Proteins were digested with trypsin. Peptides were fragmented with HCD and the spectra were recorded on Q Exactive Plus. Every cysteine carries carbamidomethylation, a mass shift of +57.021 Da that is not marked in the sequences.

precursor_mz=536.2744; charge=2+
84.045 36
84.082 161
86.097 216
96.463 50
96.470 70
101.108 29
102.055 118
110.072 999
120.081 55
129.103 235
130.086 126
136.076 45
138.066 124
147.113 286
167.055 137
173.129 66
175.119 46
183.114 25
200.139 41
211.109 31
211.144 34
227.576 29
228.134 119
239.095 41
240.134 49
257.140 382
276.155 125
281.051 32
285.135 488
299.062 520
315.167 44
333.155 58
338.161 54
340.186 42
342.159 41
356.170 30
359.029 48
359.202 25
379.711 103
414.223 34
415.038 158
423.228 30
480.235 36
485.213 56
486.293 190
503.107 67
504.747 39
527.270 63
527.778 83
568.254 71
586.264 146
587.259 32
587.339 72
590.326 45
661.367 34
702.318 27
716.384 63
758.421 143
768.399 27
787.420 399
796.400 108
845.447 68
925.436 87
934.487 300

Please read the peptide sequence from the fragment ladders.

Precursor: m/z 536.2744; charge: 2+; neutral mass: 1070.534 Da.

Here is the y series, read from the C-terminus and starting from water plus a proton (19.018):
y1 147.113: +128.095 = K
y2 276.155: +129.042 = E
y4 486.293: +210.138 = tentatively L/I + P, order unknown
y5 587.339: +101.046 = T
y6 716.384: +129.045 = E
y7 787.420: +71.036 = A
y8 934.487: +147.067 = F
Mass difference, last y ion to MH+: 137.05 = H

Beginning at a proton (1.007), read the b ions from the N-terminus:
b2 285.135: +284.128 = tentatively F + H, order unknown
b3 356.170: +71.035 = A
b4 485.213: +129.043 = E
b5 586.264: +101.051 = T
b7 796.400: +210.136 = tentatively L/I + P, order unknown
b8 925.436: +129.036 = E
Spacing between the final b ion and MH+ minus water: 128.09 = K

Partial sequence: HFAET[210.136 Da]EK.

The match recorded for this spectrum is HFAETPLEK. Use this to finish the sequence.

- PL: calculated 210.137, observed 210.136
Whole peptide: calculated 1070.540 Da, measured 1070.534.

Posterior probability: 0.90
Assigned peaks: 147.113 y1+ | 276.155 y2+ | 486.293 y4+ | 587.339 y5+ | 716.384 y6+ | 787.420 y7+ | 934.487 y8+ | 285.135 b2+ | 356.170 b3+ | 485.213 b4+ | 586.264 b5+ | 342.159 b6++ | 796.400 b7+ | 925.436 b8+ | 129.103 y1-H2O+ | 130.086 y1-NH3+ | 338.161 b3-H2O+ | 568.254 b5-H2O+ | 333.155 b6-H2O++ | 257.140 a2+ | 768.399 a7+ | 527.270 parent-H2O++ | 211.144 internal PL | 340.186 internal PLE | 84.045 immonium E-H2O | 84.082 immonium K-NH3 | 86.097 immonium L/I | 101.108 immonium K | 102.055 immonium E | 110.072 immonium H | 120.081 immonium F